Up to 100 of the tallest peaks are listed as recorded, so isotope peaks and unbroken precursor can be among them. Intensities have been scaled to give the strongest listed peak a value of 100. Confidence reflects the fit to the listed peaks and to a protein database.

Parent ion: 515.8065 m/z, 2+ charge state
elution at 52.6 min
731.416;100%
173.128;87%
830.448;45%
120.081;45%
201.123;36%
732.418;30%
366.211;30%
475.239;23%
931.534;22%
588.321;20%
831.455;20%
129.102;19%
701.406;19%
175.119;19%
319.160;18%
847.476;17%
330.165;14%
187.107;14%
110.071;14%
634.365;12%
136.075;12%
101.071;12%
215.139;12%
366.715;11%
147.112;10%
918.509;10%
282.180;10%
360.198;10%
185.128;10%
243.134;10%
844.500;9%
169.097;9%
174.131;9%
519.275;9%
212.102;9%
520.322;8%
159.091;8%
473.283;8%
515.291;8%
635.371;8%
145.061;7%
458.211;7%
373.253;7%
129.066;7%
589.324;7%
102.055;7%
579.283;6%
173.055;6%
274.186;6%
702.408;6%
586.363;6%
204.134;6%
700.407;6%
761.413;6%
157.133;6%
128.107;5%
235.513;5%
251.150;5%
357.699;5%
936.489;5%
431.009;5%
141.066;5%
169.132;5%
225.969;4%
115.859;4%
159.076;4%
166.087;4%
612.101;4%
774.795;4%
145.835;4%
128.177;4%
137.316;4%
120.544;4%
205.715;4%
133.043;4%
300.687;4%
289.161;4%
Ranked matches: {"VSLPNFVVR": "very high, 99%"}
Modified residues: none; Elemental formula: C48H79N13O12; Mass error: +1.3 ppm; Share of listed intensity explained: 35%; Bonds covered: 8 of 8; From protein: Proteasome subunit beta (LOC116289355, A0A6P8HAD0); Residues: 172-180; Cleavage: one end was not made by the enzyme; Order not fixed by the main ion series: none
Matched peaks: 120.081 (imm F), 169.097 (b2-H2O), 175.119 (y1), 187.107 (b2), 274.186 (y2), 282.180 (b3-H2O), 357.699 (y6-NH3^2), 366.211 (y6^2), 366.715 (y6^2 13C), 373.253 (y3), 520.322 (y4), 634.365 (y5), 635.371 (y5 13C), 731.416 (y6), 732.418 (y6 13C), 844.500 (y7), 931.534 (y8)

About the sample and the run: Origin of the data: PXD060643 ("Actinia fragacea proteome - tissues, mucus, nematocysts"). The sample originates from Actinia fragacea. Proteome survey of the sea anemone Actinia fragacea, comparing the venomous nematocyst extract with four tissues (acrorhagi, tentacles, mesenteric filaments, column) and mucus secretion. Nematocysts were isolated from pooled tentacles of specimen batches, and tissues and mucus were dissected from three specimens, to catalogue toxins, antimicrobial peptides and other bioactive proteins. The digest was prepared with trypsin. The peptides were measured on Q Exactive HF.